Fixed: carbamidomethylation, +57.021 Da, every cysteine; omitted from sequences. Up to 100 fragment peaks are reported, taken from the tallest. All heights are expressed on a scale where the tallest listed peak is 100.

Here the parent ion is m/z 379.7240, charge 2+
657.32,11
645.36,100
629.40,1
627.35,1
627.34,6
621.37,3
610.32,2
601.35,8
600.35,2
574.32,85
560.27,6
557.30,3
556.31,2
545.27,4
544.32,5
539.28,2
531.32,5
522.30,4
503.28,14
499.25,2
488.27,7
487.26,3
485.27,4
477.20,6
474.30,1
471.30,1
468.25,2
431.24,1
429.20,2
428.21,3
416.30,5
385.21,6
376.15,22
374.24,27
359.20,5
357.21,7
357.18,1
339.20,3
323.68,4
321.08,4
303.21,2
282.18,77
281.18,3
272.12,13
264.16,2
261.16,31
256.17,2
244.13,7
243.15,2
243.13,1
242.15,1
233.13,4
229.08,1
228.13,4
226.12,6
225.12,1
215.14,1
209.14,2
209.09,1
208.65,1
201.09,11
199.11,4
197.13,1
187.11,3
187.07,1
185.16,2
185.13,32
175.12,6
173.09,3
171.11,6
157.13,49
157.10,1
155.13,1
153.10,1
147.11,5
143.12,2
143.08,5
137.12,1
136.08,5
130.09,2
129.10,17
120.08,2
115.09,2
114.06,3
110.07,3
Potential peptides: {"LAAELNK": 0.99}
PTMs: none | Formula: C33H59N9O11 | Theoretical neutral mass: 757.4334 Da | Precursor error: +0.1 ppm | Cleavages seen: 6 of 6 | Order taken from the database: none
Fragment annotation: 645.36 y6, 574.32 y5, 157.13 a2, 185.13 b2, 261.16 y2, 374.24 y3, 129.10 y1-H2O, 503.28 y4, 272.12 int(AAE), 201.09 int(AE), 244.13 y2-NH3, 357.21 y3-NH3, 385.21 b4, 143.08 int(AA), 147.11 y1, 485.27 y4-H2O, 228.13 int(LN), 557.30 y5-NH3, 428.21 int(AELN), 173.09 int(AE-CO), 256.17 b3, 130.09 y1-NH3, 243.15 y2-H2O, 556.31 y5-H2O, 115.09 int(AA-CO), 357.18 int(ELN), 225.12 int(EL-H2O), 627.35 y6-H2O, 243.13 int(EL), 215.14 int(EL-CO)

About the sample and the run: The sample originates from Homo sapiens. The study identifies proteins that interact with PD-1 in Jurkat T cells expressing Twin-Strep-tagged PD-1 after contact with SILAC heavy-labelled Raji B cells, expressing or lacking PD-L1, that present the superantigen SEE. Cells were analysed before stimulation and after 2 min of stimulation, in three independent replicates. Experimental condition: strain: Jurkat T cells with heavy-labelled Raji B cells; material: PD-1-OST affinity-purified complexes from cell lysate; extract: Strep-Tactin affinity purification. Protein digestion was performed with trypsin. Instrument used: Orbitrap Fusion Lumos. Multiply charged fragments may be listed at their singly charged m/z, since the data were charge-deconvoluted.